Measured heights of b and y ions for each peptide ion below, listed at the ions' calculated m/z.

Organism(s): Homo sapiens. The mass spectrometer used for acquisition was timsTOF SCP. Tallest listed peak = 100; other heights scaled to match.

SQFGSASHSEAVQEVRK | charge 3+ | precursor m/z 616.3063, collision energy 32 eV
216.098;50 [b2+],363.166;38 [b3+],402.282;41 [y3+],415.248;53 [y7++],420.188;48 [b4+]
509.715;16 [b10++],531.325;12 [y4+],578.257;34 [b6+],591.815;29 [y10++],635.331;48 [y11++]
659.383;40 [y5+],670.849;47 [y12++],714.365;53 [y13++],742.876;100 [y14++],758.452;33 [y6+]
816.410;66 [y15++],958.532;13 [y8+],1089.460;26 [b11+]

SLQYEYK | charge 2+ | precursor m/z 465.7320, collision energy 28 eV
310.176;89 [y2+],329.182;58 [b3+],439.219;68 [y3+],602.282;69 [y4+],621.288;68 [b5+]
730.341;100 [y5+],843.425;54 [y6+]

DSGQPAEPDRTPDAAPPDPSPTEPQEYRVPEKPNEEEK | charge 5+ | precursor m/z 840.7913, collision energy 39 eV
276.155;55 [y2+],388.146;62 [b4+],577.757;100 [b11++],685.279;55 [b7+],719.316;78 [b14++]
745.336;71 [y6+],754.834;82 [b15++],759.383;68 [y12++],873.431;56 [y7+],909.400;54 [b18++]
936.460;54 [y15++],1051.505;84 [y17++],1346.641;66 [y23++]